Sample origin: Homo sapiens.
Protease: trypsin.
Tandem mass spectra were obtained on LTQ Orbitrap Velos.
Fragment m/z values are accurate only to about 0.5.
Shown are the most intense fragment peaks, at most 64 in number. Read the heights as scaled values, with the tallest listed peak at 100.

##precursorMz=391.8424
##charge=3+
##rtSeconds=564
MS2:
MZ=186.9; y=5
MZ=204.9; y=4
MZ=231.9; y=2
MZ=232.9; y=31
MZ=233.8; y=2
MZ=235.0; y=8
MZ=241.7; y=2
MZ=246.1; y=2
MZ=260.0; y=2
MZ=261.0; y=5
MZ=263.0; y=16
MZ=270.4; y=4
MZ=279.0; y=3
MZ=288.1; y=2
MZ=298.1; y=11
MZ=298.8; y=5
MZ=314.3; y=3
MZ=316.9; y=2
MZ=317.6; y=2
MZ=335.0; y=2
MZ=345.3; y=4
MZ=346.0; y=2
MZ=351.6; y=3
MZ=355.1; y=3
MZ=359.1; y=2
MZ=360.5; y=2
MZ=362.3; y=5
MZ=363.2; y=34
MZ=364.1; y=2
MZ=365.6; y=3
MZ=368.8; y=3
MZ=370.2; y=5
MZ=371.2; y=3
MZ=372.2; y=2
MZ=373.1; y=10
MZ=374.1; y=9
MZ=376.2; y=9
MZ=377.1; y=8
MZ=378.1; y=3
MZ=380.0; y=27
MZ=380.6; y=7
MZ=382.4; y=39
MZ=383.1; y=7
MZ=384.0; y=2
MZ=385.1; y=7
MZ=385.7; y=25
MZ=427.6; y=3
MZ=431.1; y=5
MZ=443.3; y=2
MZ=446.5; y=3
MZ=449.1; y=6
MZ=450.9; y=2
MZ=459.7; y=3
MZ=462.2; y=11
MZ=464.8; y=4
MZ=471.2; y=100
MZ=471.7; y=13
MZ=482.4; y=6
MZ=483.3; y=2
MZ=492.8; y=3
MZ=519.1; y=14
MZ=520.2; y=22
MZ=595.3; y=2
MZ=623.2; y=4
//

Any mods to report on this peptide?
No modification to report.

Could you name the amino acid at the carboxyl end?
Arginine, R.

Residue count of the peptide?
10 residues in total.

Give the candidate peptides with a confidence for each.
CESEPRPPCR
Confidence: 98%

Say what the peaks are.
b2 at 232.9 | y6 2+ at 363.2 | b4 at 449.1 | y8-H2O 2+ at 462.2 | y8 2+ at 471.2

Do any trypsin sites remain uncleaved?
Missed cleavages: none.

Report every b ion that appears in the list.
b2 and b4.

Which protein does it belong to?
Complement component C9 (C9, P02748), residues 134 to 143.

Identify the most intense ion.
The peak at m/z 471.2 is assigned to y8 2+, which represents the last 8 residues (SEPRPPCR), charge 2+.